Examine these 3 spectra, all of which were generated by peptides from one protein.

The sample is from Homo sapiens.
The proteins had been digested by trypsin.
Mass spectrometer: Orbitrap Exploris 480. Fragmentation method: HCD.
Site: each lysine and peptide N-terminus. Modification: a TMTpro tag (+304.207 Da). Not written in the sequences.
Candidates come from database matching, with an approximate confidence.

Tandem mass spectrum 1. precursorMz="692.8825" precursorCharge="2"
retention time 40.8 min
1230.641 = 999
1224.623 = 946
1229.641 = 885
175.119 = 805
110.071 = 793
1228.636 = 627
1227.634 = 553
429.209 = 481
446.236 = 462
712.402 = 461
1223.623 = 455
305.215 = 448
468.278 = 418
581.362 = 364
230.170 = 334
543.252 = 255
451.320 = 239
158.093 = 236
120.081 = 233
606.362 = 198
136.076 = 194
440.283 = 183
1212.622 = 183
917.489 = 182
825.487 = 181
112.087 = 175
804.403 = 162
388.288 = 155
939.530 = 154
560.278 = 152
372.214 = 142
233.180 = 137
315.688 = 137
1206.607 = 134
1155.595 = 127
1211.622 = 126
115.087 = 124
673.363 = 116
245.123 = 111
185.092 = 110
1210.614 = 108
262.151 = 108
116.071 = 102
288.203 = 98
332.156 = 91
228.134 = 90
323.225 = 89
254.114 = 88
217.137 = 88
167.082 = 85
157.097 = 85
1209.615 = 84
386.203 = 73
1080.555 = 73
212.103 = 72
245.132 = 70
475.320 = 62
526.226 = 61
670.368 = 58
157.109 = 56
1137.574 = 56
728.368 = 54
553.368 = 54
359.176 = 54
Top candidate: YIMLNPSSR
Estimated probability: 99%
Close rivals: none
Fragment matches:
175.119  y1
262.151  y2
446.236  y4
560.278  y5
673.363  y6
804.403  y7
917.489  y8
468.278  b1
581.362  b2
712.402  b3
825.487  b4
939.530  b5
157.109  y1-H2O
158.093  y1-NH3
245.123  y2-NH3
332.156  y3-NH3
429.209  y4-NH3
543.252  y5-NH3
440.283  a1
553.368  a2
359.176  internal-MLN
112.087  immonium R-NH3
136.076  immonium Y
305.215  tag ion

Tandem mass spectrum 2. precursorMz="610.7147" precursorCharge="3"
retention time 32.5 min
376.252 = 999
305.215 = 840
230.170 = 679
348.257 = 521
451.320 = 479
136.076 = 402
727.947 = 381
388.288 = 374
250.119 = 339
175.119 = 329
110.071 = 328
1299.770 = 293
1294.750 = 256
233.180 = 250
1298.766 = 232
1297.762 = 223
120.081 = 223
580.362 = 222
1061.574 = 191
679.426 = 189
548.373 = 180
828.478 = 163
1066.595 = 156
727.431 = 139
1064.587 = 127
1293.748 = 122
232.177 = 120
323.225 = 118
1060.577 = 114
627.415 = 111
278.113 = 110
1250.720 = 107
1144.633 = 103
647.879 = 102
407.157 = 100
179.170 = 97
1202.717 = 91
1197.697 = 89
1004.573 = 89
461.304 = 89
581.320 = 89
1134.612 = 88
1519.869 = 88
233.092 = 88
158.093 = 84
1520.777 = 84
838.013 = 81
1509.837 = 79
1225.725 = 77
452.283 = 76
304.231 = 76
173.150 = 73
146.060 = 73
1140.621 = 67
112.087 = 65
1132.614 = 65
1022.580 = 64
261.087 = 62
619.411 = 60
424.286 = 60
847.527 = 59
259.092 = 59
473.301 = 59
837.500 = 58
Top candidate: APPKTFEK
Estimated probability: 99%
Close rivals: none
Fragment matches:
451.320  y1
580.362  y2
727.431  y3
828.478  y4
679.426  y6(2+)
727.947  y7(2+)
376.252  b1
473.301  b2
348.257  a1
627.415  internal-PPK
1004.573  internal-PPKTFE
120.081  immonium F
305.215  tag ion

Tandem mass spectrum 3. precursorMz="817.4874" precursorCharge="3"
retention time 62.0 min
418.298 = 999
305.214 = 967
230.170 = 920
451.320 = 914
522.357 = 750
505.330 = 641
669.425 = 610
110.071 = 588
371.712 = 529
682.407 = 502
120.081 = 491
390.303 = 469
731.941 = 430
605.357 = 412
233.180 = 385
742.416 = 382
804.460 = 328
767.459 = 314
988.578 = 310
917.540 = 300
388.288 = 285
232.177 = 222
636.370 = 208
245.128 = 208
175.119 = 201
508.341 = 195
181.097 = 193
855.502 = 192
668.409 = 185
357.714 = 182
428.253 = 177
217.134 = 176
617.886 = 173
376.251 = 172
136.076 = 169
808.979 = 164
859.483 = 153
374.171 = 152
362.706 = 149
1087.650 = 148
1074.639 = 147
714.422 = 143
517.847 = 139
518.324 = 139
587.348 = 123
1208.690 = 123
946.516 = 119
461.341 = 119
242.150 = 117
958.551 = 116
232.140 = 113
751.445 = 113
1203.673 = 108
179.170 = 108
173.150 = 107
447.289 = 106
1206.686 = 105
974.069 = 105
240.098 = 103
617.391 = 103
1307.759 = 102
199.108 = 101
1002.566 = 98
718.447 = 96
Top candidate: LSPKAEEVATFFAK
Estimated probability: 99%
Close rivals: none
Fragment matches:
451.320  y1
522.357  y2
669.425  y3
917.540  y5
988.578  y6
1087.650  y7
418.298  b1
505.330  b2
517.847  b4(2+)
617.886  b6(2+)
682.407  b7(2+)
731.941  b8(2+)
767.459  b9(2+)
808.979  b10-H2O(2+)
390.303  a1
617.391  internal-SPK
859.483  internal-PKAEE
958.551  internal-PKAEEV
120.081  immonium F
305.214  tag ion

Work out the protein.
DNA topoisomerase 1 (TOP1, P11387).

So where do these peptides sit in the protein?
LSPKAEEVATFFAK (249-262), YIMLNPSSR (426-434), APPKTFEK (635-642).

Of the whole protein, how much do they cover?
31 of 765 residues (4%).